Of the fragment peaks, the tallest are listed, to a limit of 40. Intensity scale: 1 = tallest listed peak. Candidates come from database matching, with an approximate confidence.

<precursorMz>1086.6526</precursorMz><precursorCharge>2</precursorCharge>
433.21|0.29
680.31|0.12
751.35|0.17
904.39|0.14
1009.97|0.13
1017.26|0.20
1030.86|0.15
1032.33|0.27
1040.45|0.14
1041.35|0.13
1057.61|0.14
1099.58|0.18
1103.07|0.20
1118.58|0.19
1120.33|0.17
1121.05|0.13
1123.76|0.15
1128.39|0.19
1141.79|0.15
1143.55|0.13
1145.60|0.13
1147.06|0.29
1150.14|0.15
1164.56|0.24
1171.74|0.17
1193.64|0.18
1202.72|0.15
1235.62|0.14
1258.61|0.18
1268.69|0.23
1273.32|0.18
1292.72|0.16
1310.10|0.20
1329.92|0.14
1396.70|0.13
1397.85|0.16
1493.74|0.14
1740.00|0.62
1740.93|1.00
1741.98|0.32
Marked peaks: 433.21: b1; 680.31: y6; 751.35: y7; 904.39: b5; 1057.61: b7-NH3; 1145.60: b8; 1258.61: b9; 1268.69: y12; 1396.70: y13; 1740.00: y16
Candidates, best first:
- [TMTpro]-QPFVQGLALYAPVVLPR (0.90)
Modified residues: a TMTpro tag on the N-terminus
Elemental formula: C98[13C]7H167N23[15N]2O24
Calculated mass: 2171.2791 Da
Mass error: +5.3 ppm
Share of listed intensity explained: 26%
Bond coverage: 7 of 16
Neutral mass: 2171.291 Da
Order not fixed by the main ion series: P2-V4, G6-A8, P12-R17

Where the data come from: The analysed material came from Macaca mulatta. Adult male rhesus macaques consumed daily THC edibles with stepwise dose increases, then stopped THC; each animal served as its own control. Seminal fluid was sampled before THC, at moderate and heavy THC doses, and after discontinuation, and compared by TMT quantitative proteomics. Conditions of this sample: run type: fraction series; material: seminal fluid; mixed conditions: pre-THC, moderate THC, heavy THC and post-discontinuation samples plus pooled reference. The digesting enzyme was trypsin. What were the spectra measured on? Orbitrap Fusion. Expect fragment mass errors of up to 0.5 m/z.